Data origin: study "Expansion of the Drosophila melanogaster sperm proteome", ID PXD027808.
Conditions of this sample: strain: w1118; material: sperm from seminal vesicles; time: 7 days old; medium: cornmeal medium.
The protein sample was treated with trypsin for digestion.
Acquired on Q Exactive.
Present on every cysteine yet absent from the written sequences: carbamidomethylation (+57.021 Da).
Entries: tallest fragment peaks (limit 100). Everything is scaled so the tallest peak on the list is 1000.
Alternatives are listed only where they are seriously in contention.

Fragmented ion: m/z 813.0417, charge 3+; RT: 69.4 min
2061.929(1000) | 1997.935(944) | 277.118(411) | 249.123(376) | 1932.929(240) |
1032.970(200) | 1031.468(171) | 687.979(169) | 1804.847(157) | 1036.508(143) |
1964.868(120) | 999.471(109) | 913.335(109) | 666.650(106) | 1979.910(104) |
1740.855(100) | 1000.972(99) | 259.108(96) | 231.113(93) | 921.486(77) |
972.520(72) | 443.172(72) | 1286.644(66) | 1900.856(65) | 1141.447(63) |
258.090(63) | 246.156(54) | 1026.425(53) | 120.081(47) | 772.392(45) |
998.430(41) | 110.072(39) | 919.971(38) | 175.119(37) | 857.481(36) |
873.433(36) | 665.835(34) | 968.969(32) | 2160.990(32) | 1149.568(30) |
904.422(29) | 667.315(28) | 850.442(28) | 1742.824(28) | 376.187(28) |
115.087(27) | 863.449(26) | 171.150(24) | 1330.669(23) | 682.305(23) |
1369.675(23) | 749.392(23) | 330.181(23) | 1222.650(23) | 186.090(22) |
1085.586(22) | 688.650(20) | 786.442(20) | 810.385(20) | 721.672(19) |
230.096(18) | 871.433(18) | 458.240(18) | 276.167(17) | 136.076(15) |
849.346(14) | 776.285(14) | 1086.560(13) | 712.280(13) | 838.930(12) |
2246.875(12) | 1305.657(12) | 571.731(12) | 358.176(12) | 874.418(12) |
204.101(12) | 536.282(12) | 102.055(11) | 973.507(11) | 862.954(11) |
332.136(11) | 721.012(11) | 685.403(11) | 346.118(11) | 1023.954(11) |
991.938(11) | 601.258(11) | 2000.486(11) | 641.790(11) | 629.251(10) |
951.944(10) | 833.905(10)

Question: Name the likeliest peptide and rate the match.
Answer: EFVPCGQWM[Oxidation]HIDATNVM[Oxidation]ITR [0.99]

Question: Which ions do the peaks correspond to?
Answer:
102.055  a1
110.072  Imm-H
120.081  Imm-F
175.119  y1
230.096  int. PC-28
249.123  a2
258.090  int. PC
259.108  b2-18
276.167  y2
277.118  b2
346.118  int. CGQ
358.176  b3-18
376.187  b3
443.172  int. PCGQ
536.282  y4
629.251  int. PCGQW
685.403  y6-64
687.979  y17^3
749.392  y6
776.285  int. PCGQWM[Oxidation]
786.442  y7-64
810.385  y13^2
850.442  y7
857.481  y8-64
874.418  y14^2
921.486  y8
999.471  y17-64^2
1031.468  y17^2
1036.508  y9
1222.650  y11-64
1286.644  y11
1740.855  y15-64
1804.847  y15
1964.868  y16
1997.935  y17-64
2061.929  y17
2160.990  y18